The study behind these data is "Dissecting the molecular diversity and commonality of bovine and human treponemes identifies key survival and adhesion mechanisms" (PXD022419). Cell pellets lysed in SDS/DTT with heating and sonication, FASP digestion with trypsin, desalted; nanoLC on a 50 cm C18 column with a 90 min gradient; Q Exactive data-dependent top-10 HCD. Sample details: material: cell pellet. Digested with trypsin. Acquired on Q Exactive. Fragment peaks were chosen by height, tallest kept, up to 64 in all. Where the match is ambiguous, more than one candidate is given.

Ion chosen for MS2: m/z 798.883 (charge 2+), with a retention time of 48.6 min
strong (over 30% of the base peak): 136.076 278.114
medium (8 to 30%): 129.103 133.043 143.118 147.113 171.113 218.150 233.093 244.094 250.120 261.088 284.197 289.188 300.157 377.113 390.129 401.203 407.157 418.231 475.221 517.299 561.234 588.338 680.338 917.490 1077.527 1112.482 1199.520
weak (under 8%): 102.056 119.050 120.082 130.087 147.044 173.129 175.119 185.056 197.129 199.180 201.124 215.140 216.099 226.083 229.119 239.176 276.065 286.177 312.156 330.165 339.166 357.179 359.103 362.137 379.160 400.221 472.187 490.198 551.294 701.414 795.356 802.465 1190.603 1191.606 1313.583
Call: YNELC(+57.02)DTLAVEAAK
Probability: 0.99
Other possibilities: none close
Modified residues: carbamidomethylation on C5; Monoisotopic mass: 1595.7501 Da; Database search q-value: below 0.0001; Neutral mass: 1595.751 Da
Labelled peaks: 147.11 y(1) | 218.15 y(2) | 289.19 y(3) | 418.23 y(4) | 517.30 y(5) | 588.34 y(6) | 701.41 y(7) | 802.47 y(8) | 917.49 y(9) | 1077.53 y(10) | 1190.60 y(11) | 278.11 b(2) | 407.16 b(3) | 129.10 y(1)-H2O | 130.09 y(1)-NH3 | 201.12 y(2)-NH3 | 400.22 y(4)-H2O | 401.20 y(4)-NH3 | 261.09 b(2)-NH3 | 390.13 b(3)-NH3 | 250.12 a(2) | 379.16 a(3) | 197.13 int(TL-H2O) | 215.14 int(TL) | 216.10 int(NE-CO) | 226.08 int(NE-H2O) | 229.12 int(VE) | 244.09 int(NE) | 276.07 int(C(+57.02)D) | 286.18 int(TLA) | 300.16 int(AVE) | 312.16 int(DTL-H2O) | 330.17 int(DTL) | 339.17 int(NEL-H2O) | 357.18 int(NEL) | 359.10 int(C(+57.02)DT-H2O) | 377.11 int(C(+57.02)DT) | 490.20 int(LC(+57.02)DT) | 102.06 imm. E | 133.04 imm. C(cam) | 136.08 imm. Y | 1191.61 y(11) 13C
Further peaks fit a co-eluting peptide: GIIISSTEDEQFTR/2 at m/z 798.40, with 171.11 b(2) | 175.12 y(1) | 284.20 b(3) | 551.29 y(4) | 680.34 y(5) | 1112.48 y(9) | 1199.52 y(10)